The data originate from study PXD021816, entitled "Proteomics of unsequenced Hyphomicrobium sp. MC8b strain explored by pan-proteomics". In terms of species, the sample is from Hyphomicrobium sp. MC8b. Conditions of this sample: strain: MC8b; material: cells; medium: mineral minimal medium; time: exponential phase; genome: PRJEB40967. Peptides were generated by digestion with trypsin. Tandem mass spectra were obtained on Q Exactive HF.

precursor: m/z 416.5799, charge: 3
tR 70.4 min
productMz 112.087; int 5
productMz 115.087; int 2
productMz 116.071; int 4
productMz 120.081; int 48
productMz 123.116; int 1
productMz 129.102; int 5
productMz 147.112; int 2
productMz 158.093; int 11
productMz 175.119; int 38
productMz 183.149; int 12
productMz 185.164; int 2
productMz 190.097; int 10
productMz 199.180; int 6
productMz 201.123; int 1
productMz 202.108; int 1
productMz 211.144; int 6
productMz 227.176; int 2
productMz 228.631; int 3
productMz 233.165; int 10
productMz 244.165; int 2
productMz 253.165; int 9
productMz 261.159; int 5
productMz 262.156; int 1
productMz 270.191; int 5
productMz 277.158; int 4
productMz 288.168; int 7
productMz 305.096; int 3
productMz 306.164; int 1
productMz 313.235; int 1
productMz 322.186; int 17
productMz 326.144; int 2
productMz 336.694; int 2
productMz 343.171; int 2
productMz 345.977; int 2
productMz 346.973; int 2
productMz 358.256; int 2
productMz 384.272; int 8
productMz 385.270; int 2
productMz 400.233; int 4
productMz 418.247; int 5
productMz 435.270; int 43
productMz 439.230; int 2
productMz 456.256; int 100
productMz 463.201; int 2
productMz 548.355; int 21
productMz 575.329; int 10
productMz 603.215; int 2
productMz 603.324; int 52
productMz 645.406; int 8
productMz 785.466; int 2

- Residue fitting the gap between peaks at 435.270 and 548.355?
  Spacing 113.085 -> leucine or isoleucine (L/I), residue mass 113.084.

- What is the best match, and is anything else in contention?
  IRADFPILFR - secure

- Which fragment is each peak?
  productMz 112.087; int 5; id imm. R-NH3
productMz 115.087; int 2; id ?
productMz 116.071; int 4; id ?
productMz 120.081; int 48; id imm. F
productMz 123.116; int 1; id ?
productMz 129.102; int 5; id ?
productMz 147.112; int 2; id ?
productMz 158.093; int 11; id y1-NH3
productMz 175.119; int 38; id y1
productMz 183.149; int 12; id int. PI-CO
productMz 185.164; int 2; id ?
productMz 190.097; int 10; id ?
productMz 199.180; int 6; id int. IL-CO
productMz 201.123; int 1; id ?
productMz 202.108; int 1; id ?
productMz 211.144; int 6; id int. PI
productMz 227.176; int 2; id int. IL
productMz 228.631; int 3; id b4²⁺
productMz 233.165; int 10; id int. LF-CO
productMz 244.165; int 2; id ?
productMz 253.165; int 9; id b2-NH3
productMz 261.159; int 5; id int. LF
productMz 262.156; int 1; id ?
productMz 270.191; int 5; id b2
productMz 277.158; int 4; id ?
productMz 288.168; int 7; id ?
productMz 305.096; int 3; id ?
productMz 306.164; int 1; id ?
productMz 313.235; int 1; id a3
productMz 322.186; int 17; id y2
productMz 326.144; int 2; id ?
productMz 336.694; int 2; id ?
productMz 343.171; int 2; id int. RAD
productMz 345.977; int 2; id ?
productMz 346.973; int 2; id ?
productMz 358.256; int 2; id ?
productMz 384.272; int 8; id ?
productMz 385.270; int 2; id ?
productMz 400.233; int 4; id ?
productMz 418.247; int 5; id y3-NH3
productMz 435.270; int 43; id y3
productMz 439.230; int 2; id b4-NH3
productMz 456.256; int 100; id b4
productMz 463.201; int 2; id ?
productMz 548.355; int 21; id y4
productMz 575.329; int 10; id a5
productMz 603.215; int 2; id ?
productMz 603.324; int 52; id b5
productMz 645.406; int 8; id y5
productMz 785.466; int 2; id ?

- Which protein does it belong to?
  cysteine desulfurase (SAMN04488557_0947, A0A1I7N0K4, Hyphomicrobium facile), residues 29 to 38; the same sequence is also encoded elsewhere (other genes: 1).

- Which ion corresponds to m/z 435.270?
  The ion observed at m/z 435.270 is y3. It represents the last 3 residues (LFR), charge 1+.

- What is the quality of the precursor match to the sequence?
  Calc. m/z 416.5802, error -0.6 ppm.

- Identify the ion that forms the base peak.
  m/z 456.256: b4, the first 4 residues (IRAD), charge 1+.